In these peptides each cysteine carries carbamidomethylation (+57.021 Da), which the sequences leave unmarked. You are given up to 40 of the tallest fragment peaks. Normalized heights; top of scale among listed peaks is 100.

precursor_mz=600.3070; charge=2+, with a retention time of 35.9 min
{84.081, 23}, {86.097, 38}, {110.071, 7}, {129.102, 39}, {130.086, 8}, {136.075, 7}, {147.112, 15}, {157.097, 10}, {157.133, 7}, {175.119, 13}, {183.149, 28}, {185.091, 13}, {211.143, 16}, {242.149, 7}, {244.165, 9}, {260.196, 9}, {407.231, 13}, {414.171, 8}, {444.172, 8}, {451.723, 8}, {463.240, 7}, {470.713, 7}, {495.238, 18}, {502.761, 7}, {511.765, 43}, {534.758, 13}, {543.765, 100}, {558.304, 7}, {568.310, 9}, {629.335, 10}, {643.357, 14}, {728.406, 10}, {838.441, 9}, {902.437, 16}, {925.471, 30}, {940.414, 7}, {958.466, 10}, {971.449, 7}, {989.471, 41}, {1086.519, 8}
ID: LPSGSDHVM[Oxidation]LK
Estimated confidence: near certain, 99%
Modified residues: oxidation on M9; Calculated mass: 1198.6016 Da; Error: -1.8 ppm; Matched intensity: 86%; Protein match: Neural cell adhesion molecule 1 (Ncam1, P13595); Taxon: Mus musculus; Residues the ladder does not order: G4-D6, H7-V8
Ion assignments: imm K-NH3 at 84.081 | imm L/I at 86.097 | imm H at 110.071 | y1-H2O at 129.102 | y1-NH3 at 130.086 | y1 at 147.112 | internal PS-CO at 157.097 | a2 at 183.149 | internal PS at 185.091 | b2 at 211.143 | y2 at 260.196 | y3 at 407.231 | internal PSGSD at 444.172 | y8++ at 451.723 | y9-CH4SO++ at 463.240 | b9++ at 470.713 | y9++ at 495.238 | y10-CH4SO++ at 511.765 | y10-H2O++ at 534.758 | y10++ at 543.765 | p-CH4SO++ at 568.310 | y5 at 643.357 | y8-CH4SO at 838.441 | y8 at 902.437 | y9-CH4SO at 925.471 | b9 at 940.414 | y9-H2O at 971.449 | y9 at 989.471 | y10 at 1086.519

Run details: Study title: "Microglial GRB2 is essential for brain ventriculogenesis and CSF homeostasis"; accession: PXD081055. Taxonomy: Mus musculus. Whole brain lysed in RIPA, reduced, alkylated, chloroform/methanol precipitated, LysC/trypsin digested, C18 desalted; nanoLC (nanoACQUITY C18, 180 min gradient) on Q Exactive Plus, data-dependent top-20 HCD, label-free quantification. Cleaved with trypsin. Instrument and fragmentation method: Q Exactive Plus, HCD.